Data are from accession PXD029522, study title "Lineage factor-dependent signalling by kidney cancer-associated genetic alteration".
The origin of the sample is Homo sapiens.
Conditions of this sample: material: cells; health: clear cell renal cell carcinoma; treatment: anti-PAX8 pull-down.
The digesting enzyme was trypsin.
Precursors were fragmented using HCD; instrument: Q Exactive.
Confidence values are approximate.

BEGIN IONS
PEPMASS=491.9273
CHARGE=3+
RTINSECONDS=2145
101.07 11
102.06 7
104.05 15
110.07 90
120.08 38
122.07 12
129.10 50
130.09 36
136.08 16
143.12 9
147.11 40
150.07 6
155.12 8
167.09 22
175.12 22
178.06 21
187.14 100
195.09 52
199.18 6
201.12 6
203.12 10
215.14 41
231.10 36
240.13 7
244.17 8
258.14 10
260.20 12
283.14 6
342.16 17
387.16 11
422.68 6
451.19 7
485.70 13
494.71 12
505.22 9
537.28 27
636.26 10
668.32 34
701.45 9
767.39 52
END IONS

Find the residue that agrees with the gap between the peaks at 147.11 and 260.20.
Gap 113.09: leucine or isoleucine (L/I), residue mass 113.08.

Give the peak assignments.
y1 (147.11) | y2 (260.20) | y3++ (187.14) | y7 (701.45) | b2 (195.09) | b3 (342.16) | b4 (505.22) | b5 (636.26) | b6++ (387.16) | b7++ (422.68) | b8++ (451.19) | b9++ (494.71) | y1-H2O (129.10) | y1-NH3 (130.09) | b9-H2O++ (485.70) | a2 (167.09) | int SL (201.12) | int GSL-H2O (240.13) | int GSL (258.14) | imm(M) (104.05) | imm(H) (110.07) | imm(F) (120.08) | imm(Y) (136.08)

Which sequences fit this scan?
GHFYMHAGSLLLK
P(correct): 0.99